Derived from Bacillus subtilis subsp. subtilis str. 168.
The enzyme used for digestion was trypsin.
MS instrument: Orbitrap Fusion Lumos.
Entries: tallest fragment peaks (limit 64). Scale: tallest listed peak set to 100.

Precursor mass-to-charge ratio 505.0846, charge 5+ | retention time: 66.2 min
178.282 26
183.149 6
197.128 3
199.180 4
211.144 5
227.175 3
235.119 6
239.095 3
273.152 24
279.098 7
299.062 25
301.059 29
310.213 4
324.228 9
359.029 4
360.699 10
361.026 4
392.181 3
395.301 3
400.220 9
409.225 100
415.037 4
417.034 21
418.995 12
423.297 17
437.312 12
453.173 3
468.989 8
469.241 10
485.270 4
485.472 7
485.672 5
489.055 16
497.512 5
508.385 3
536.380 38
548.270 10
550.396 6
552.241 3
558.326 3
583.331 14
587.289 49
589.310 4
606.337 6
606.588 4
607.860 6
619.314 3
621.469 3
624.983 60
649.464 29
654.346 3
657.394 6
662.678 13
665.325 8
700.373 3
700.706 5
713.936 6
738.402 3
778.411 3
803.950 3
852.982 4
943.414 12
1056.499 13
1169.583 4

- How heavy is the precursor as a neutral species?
  2520.387 Da, obtained as 5 × (m/z − 1.00728).

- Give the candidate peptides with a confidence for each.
  VPILLLLGEHEVIYDPHSALHR [very high, 99%]

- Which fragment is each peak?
  * 409.225 = y7++
* 624.983 = y16+++
* 587.289 = y15+++
* 536.380 = b5+
* 649.464 = b6+
* 273.152 = y7+++
* 423.297 = b4+
* 583.331 = y5+
* 662.678 = y17+++
* 437.312 = internal PILL
* 548.270 = y9++
* 360.699 = y6++
* 400.220 = y7-H2O++
* 324.228 = internal PIL
* 279.098 = internal YD
* 485.472 = y21^5 13C
* 550.396 = internal PILLL
* 713.936 = b13++
* 235.119 = internal PH
* 183.149 = internal PI-CO
* 607.860 = b11++
* 657.394 = b12++
* 485.672 = y21^5 13C2
* 700.706 = y18+++ 13C
* 211.144 = internal PI
* 485.270 = y21^5
* 852.982 = b15++
* 310.213 = b3+
* 199.180 = internal IL-CO
* 453.173 = internal GEHE
* 197.128 = b2+
* 395.301 = a4+
* 227.175 = internal IL
* 654.346 = y11++
* 700.373 = y18+++
* 621.469 = a6+
* 392.181 = internal IYD
* 508.385 = a5+